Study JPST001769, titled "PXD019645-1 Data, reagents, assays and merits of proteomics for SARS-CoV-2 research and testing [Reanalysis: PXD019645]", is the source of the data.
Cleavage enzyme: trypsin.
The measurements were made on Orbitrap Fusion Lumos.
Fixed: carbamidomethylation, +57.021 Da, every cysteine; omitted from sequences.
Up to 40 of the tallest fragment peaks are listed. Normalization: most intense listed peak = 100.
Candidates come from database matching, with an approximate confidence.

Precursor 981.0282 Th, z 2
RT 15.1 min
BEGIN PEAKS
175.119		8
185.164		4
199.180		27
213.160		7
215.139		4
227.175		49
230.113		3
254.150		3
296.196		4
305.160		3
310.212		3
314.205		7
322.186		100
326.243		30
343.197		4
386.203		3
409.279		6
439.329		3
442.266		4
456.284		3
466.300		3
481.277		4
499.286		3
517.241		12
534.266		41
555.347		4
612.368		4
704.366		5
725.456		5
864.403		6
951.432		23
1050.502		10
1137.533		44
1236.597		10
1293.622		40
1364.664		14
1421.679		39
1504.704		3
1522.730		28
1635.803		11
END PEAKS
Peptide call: IIVLTGAGVSVSCGIPDFR
Posterior probability: 99%
Chemical formula: C87H145N23O26S | Theoretical neutral mass: 1960.0452 Da | Mass error: -1.7 ppm | Explained intensity: 93% | Bond coverage: 15 of 18
Ion assignments: y1 at 175.119, y2 at 322.186, y4 at 534.266, y6 at 704.366, y7 at 864.403, y8 at 951.432, y9 at 1050.502, y10 at 1137.533, y11 at 1236.597, y12 at 1293.622, y13 at 1364.664, y14 at 1421.679, y15 at 1522.730, y16 at 1635.803, b2 at 227.175, b3 at 326.243, b4 at 439.329, b8 at 725.456, y2-NH3 at 305.160, y4-NH3 at 517.241, a2 at 199.180, internal IV-CO at 185.164, internal IV at 213.160, internal LT at 215.139, internal TGA at 230.113, internal VLT-H2O at 296.196, internal VLT at 314.205, internal LTGA at 343.197